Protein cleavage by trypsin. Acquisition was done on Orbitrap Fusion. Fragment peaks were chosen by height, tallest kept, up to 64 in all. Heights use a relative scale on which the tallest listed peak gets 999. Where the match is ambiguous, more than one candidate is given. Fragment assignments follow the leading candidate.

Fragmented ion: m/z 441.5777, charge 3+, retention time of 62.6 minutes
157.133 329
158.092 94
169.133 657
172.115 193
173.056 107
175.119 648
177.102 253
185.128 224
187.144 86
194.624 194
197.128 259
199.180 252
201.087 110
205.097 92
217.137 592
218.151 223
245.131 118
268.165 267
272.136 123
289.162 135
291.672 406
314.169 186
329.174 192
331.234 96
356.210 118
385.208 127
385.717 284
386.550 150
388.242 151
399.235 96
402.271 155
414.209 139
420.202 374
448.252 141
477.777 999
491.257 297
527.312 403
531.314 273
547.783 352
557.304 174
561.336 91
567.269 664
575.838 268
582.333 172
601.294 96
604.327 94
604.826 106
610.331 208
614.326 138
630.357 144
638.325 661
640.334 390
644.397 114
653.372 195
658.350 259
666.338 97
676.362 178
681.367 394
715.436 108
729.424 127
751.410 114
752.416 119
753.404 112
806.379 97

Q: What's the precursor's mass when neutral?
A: 1321.711 Da [(m/z − 1.00728) × 3].

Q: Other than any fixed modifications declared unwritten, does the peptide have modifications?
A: No.

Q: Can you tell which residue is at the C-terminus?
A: Arginine, symbol R.

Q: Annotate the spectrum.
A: y1-NH3 at 158.09 | b2 at 173.06 | y1 at 175.12 | y3++ at 194.62 | PVA internal at 268.17 | y6++ at 329.17 | y7++ at 385.72 | y3 at 388.24 | y9++ at 477.78 | y10++ at 527.31 | y11++ at 575.84 | y7-H2O at 752.42 | y7-NH3 at 753.40

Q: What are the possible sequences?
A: GDPVAILGPDGRR, 0.99

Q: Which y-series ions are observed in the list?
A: y1, y3, y6, y7, y9, y10 and y11.

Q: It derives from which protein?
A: Glutamate 5-kinase (proB, Q5LRY5, Ruegeria pomeroyi), residues 312 to 324.

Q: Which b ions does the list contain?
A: b2.